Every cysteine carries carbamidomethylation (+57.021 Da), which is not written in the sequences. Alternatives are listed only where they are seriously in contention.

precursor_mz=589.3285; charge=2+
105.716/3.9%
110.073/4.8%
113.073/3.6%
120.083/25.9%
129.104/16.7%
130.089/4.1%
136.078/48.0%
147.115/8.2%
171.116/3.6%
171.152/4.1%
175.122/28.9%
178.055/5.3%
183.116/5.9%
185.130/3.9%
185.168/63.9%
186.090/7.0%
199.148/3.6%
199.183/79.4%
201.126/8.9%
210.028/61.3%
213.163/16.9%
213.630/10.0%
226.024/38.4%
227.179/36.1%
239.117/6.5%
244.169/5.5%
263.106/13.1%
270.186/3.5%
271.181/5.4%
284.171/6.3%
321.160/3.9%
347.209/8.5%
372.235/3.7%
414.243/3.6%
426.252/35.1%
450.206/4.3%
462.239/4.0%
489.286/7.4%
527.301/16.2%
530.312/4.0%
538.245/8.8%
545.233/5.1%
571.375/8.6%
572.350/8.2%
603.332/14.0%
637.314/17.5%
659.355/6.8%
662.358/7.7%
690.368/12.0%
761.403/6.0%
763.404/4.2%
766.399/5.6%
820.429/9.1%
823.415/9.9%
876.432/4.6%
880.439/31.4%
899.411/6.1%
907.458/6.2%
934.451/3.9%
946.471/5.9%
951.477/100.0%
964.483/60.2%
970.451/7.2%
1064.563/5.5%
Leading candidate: IIAGGYNGSVAR - 99%
Calculated mass: 1176.6251 Da
Share of listed intensity explained: 39%
Identified fragments: 136.078 Imm-Y, 175.122 y1, 186.090 internal AGG, 199.183 a2, 227.179 b2, 489.286 y5, 603.332 y6, 766.399 y7, 823.415 y8, 880.439 y9, 934.451 y10-NH3, 951.477 y10, 1064.563 y11
Another precursor seems to contribute: VIGSGTSLDTAR, charge 2, m/z 588.82; its peaks: 213.163 b2, 270.186 b3, 347.209 y3, 414.243 b5, 462.239 y4, 662.358 y6, 763.404 y7, 820.429 y8, 907.458 y9, 964.483 y10

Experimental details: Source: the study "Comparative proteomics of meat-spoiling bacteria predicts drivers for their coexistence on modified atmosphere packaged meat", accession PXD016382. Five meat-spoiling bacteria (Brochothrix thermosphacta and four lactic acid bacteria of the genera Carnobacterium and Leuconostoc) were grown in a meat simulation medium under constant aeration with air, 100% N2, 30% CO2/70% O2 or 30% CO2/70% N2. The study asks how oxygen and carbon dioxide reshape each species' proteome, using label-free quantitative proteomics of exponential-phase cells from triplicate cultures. Sample conditions: material: bacterial cells; medium: meat simulation medium; time: exponential growth phase. The proteins were cleaved with trypsin. Acquisition: HCD on Q Exactive HF-X.